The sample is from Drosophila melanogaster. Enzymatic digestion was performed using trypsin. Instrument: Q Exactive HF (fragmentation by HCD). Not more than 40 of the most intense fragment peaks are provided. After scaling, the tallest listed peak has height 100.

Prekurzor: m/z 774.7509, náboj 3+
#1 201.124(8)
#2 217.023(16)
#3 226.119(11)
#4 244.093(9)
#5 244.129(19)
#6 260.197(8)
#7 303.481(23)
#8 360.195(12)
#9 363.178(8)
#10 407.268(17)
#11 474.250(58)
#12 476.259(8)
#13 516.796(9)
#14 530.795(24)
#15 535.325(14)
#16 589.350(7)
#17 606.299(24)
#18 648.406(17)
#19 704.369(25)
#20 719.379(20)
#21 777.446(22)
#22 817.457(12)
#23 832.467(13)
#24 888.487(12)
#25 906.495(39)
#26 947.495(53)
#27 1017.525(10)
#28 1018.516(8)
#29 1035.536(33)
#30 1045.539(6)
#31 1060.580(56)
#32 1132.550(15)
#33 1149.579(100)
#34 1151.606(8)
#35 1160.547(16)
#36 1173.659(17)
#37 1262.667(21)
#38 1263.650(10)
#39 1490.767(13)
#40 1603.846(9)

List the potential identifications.
KDPQHIIDIINEEELQFLK, probability 0.99

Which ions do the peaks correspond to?
b2-H2O = 226.119, int(NE) = 244.093, b2 = 244.129, y2 = 260.197, b6²⁺ = 360.195, int(PQH) = 363.178, y3 = 407.268, b8²⁺ = 474.250, int(PQHI) = 476.259, b9²⁺ = 530.795, y4 = 535.325, int(PQHII) = 589.350, b5 = 606.299, y5 = 648.406, int(PQHIID) = 704.369, b6 = 719.379, y6 = 777.446, b7 = 832.467, y7-H2O = 888.487, y7 = 906.495, b8 = 947.495, y8-H2O = 1017.525, y8-NH3 = 1018.516, y8 = 1035.536, b9 = 1060.580, y9-NH3 = 1132.550, y9 = 1149.579, b10 = 1173.659, y10 = 1262.667, y12 = 1490.767, y13 = 1603.846